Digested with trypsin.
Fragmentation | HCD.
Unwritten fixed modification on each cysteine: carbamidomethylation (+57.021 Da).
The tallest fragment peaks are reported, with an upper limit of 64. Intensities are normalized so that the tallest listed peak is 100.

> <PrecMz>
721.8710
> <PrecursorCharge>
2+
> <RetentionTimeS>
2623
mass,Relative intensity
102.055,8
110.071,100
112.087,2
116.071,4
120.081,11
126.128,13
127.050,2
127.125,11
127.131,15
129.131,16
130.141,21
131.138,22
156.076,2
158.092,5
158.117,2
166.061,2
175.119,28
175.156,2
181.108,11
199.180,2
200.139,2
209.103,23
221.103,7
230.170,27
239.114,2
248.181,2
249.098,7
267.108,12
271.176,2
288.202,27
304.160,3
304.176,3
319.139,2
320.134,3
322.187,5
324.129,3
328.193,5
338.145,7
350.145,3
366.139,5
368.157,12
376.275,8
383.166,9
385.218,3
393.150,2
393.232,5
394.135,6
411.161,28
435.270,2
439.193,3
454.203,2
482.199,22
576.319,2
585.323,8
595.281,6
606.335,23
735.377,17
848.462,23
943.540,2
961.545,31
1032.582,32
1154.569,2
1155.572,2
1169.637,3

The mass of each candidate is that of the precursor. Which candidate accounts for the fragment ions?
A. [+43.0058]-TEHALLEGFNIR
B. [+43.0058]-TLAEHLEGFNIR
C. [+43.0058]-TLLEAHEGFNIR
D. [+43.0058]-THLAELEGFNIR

Result: A, [+43.0058]-TEHALLEGFNIR.

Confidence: 99%
Marked peaks:
- E immonium, 102.055
- H immonium, 110.071
- R-NH3 immonium, 112.087
- F immonium, 120.081
- y1-NH3, 158.092
- y1, 175.119
- internal HA-CO, 181.108
- internal HA, 209.103
- internal EH-CO, 239.114
- internal EH-H2O, 249.098
- internal EH, 267.108
- y2-NH3, 271.176
- y2, 288.202
- internal GFN, 319.139
- internal EHA-H2O, 320.134
- internal HAL, 322.187
- internal EHA, 338.145
- a3, 383.166
- y3-NH3, 385.218
- b3-H2O, 393.150
- b3, 411.161
- internal HALL, 435.270
- a4, 454.203
- b4, 482.199
- y10-H2O++, 576.319
- y10++, 585.323
- b5, 595.281
- y5, 606.335
- y6, 735.377
- y7, 848.462
- y8-H2O, 943.540
- y8, 961.545
- y9, 1032.582
- y10, 1169.637